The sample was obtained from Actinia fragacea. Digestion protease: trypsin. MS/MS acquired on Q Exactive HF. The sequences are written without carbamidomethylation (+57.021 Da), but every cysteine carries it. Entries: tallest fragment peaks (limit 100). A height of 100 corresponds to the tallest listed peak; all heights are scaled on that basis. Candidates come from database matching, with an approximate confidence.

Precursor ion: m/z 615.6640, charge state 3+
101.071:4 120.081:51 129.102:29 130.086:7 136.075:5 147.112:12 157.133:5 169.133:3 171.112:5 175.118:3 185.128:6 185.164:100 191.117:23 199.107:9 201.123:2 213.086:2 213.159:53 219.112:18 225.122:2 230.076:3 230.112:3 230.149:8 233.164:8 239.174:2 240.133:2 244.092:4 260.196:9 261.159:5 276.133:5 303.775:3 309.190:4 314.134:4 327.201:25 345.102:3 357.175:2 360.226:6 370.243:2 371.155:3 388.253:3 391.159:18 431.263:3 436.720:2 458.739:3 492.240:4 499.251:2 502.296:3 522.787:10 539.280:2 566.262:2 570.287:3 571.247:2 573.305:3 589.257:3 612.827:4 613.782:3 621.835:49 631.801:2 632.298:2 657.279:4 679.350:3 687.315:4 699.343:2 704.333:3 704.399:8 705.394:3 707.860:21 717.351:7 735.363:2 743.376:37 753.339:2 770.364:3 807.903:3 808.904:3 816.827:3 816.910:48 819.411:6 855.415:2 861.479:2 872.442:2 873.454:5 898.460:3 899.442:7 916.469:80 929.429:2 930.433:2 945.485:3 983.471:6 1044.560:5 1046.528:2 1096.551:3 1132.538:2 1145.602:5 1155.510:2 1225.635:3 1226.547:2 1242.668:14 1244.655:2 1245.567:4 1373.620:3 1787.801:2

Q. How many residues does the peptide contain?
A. Its length is 17 residues.

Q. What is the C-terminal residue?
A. Lysine, written K.

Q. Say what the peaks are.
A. 147.112: y1 +K, 260.196: y2 +I, 388.253: y3 +Q, 502.296: y4 +N, 819.411: y7 +DTT, 916.469: y8 +P, 458.739: y8^2, 1044.560: y9 +K, 522.787: y9^2, 1145.602: y10 +T, 573.305: y10^2, 1242.668: y11 +P, 621.835: y11^2, 679.350: y12^2 +D, 707.860: y13^2 +G, 743.376: y14^2 +A, 816.910: y15^2 +F, 873.454: y16^2 +L, 213.159: b2 +VL, 360.226: b3 +F, 431.263: b4 +A, 129.102: y1-18, 130.086: y1-17, 370.243: y3-18, 898.460: y8-18, 899.442: y8-17, 1225.635: y11-17, 699.343: y13-17^2, 807.903: y15-18^2, 185.164: a2, 171.112: internal PT-28, 191.117: internal FA-28, 199.107: internal PT, 213.086: internal DP, 219.112: internal FA, 230.149: internal TK, 233.164: internal LF-28, 244.092: internal AGD, 261.159: internal LF, 276.133: internal FAG, 309.190: internal PTK-18, 314.134: internal DPT, 327.201: internal PTK, 371.155: internal GDPT, 391.159: internal FAGD, 539.280: internal PTKPD, 657.279: internal PDTTNQ, 101.071: imm. Q, 120.081: imm. F

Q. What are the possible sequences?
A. VLFAGDPTKPDTTNQIK - very high

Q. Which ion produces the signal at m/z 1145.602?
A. m/z 1145.602 represents y10, namely the last 10 residues (TKPDTTNQIK), charge 1+.

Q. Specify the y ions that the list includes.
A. y1, y2, y3, y4, y7, y8, y9, y10, y11, y12, y13, y14, y15 and y16.

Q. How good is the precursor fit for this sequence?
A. Referenced to the computed m/z of 615.6633, the error is +1.2 ppm.

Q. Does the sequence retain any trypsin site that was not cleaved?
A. The peptide contains none.